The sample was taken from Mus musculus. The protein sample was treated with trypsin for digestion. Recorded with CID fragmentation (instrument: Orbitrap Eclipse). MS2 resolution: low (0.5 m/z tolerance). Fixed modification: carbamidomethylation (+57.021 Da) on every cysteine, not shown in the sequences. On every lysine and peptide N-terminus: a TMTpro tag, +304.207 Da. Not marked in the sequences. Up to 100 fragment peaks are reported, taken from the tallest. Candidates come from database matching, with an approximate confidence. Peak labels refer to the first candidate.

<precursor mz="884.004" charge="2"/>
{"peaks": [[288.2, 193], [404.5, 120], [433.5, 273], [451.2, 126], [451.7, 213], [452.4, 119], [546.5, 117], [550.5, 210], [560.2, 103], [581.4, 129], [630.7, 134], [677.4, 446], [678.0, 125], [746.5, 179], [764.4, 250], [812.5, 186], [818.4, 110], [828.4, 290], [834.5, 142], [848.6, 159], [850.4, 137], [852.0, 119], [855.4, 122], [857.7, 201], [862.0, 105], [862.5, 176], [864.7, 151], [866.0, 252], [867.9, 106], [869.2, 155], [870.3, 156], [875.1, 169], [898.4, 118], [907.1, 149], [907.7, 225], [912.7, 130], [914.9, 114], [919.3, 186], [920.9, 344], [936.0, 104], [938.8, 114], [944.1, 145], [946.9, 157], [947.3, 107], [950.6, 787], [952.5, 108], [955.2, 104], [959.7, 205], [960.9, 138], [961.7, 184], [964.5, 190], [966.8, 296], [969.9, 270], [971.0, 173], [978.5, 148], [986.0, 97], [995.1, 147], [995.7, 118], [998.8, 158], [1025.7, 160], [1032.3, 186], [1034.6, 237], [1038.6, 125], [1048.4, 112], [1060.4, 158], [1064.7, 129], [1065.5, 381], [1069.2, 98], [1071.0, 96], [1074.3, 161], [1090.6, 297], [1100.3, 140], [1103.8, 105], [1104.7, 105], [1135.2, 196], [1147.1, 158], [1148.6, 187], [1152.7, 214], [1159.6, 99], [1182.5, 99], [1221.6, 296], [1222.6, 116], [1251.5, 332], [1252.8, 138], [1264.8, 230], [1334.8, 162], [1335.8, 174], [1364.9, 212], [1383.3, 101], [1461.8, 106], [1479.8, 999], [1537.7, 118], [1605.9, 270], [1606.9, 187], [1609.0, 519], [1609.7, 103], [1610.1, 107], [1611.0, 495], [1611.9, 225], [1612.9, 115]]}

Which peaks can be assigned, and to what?
288.2 [y_2 +LR] | 451.7 [y_8++] | 1090.6 [y_10 +ST] | 1221.6 [y_11 +M] | 1334.8 [y_12 +L] | 677.4 [b_3 +QLM] | 764.4 [b_4 +S] | 952.5 [b_6 +TS] | 1152.7 [b_8 +SL] | 1251.5 [b_9 +V] | 1364.9 [b_10 +L] | 1479.8 [b_11 +D] | 746.5 [b_4-H2O] | 1461.8 [b_11-H2O] | 875.1 [parent-H2O++] | 1222.6 [y_11 M+1]

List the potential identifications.
QLMSTSSLVLDLR - 0.99

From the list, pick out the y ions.
y2, y8, y10, y11 and y12.